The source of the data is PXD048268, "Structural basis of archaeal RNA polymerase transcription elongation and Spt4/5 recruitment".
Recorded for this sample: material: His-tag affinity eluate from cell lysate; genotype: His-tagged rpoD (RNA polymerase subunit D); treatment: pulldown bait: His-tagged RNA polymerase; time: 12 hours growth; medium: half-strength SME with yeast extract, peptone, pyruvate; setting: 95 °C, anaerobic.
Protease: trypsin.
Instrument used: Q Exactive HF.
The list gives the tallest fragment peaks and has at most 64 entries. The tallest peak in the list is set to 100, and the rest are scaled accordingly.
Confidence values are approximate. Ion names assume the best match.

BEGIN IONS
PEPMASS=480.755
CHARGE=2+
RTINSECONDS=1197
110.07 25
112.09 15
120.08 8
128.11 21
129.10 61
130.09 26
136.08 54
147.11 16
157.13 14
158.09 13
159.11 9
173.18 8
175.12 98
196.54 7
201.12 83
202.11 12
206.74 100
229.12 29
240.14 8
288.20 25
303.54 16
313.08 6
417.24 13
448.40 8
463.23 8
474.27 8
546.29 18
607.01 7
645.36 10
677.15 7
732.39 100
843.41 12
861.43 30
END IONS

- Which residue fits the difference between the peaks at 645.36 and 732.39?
  The residue matching the gap of 87.03 is serine (S), residue mass 87.03.

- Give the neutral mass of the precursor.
  959.495 Da, where the mass equals 2 times (m/z − 1.00728).

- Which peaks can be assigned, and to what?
  175.12 y1; 288.20 y2; 417.24 y3; 546.29 y4; 645.36 y5; 732.39 y6; 861.43 y7; 229.12 b2; 158.09 y1-NH3; 201.12 a2; 112.09 immonium R-NH3

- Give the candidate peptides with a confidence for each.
  1. VESVEEIR | secure, 99%

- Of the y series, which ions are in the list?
  y1, y2, y3, y4, y5, y6 and y7.